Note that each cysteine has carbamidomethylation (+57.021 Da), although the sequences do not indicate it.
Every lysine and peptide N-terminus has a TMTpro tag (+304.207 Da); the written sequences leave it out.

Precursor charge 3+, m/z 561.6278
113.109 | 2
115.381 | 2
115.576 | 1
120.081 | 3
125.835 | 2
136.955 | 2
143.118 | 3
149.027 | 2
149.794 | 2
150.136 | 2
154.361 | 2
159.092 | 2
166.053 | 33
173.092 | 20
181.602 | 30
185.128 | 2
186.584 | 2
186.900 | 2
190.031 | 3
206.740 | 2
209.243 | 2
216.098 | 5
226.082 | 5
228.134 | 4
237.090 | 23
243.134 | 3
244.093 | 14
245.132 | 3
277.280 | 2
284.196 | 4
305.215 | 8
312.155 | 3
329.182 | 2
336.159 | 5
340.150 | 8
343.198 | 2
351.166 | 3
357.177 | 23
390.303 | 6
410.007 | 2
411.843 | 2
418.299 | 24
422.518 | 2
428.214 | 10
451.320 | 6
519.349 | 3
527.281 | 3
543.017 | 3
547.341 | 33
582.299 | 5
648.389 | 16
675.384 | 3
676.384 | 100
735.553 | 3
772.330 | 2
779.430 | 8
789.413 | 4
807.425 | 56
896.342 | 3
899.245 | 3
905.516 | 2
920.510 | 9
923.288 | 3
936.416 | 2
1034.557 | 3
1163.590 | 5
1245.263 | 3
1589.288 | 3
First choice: LEEMINELAVAM[Oxidation], confident
PTMs: oxidation on M12
Calculated mass: 1681.8591 Da
Precursor error: +1.4 ppm
Intensity explained: 76%
Backbone bonds with an ion: 10 of 11
Source protein: Transmembrane emp24 domain-containing protein 2 (Tmed2, Q9R0Q3)
Residues: 130-141
Species: Mus musculus
Order taken from the database: L8-A9
Annotated peaks: [(166.053, "y1"), (173.092, "y2-CH4SO"), (185.128, "internal LA"), (216.098, "internal NE-CO"), (226.082, "internal NE-H2O"), (228.134, "internal IN"), (237.090, "y2"), (243.134, "internal EL"), (244.093, "internal NE"), (245.132, "internal MI"), (284.196, "internal LAV"), (305.215, "tag ion"), (336.159, "y3"), (343.198, "y4-CH4SO"), (357.177, "internal INE"), (390.303, "a1"), (418.299, "b1"), (428.214, "internal NELA"), (519.349, "a2"), (547.341, "b2"), (648.389, "a3"), (676.384, "b3"), (779.430, "a4"), (789.413, "b4-H2O"), (807.425, "b4"), (920.510, "b5"), (1034.557, "b6"), (1163.590, "b7")]

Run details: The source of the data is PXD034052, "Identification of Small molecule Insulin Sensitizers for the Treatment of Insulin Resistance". Species of origin: Mus musculus. Recorded for this sample: multiplex: pooled TMTpro-16plex channels of mixed experimental conditions. The proteins underwent trypsin digestion. The fragmentation method was HCD, and the measurements were made on Orbitrap Eclipse.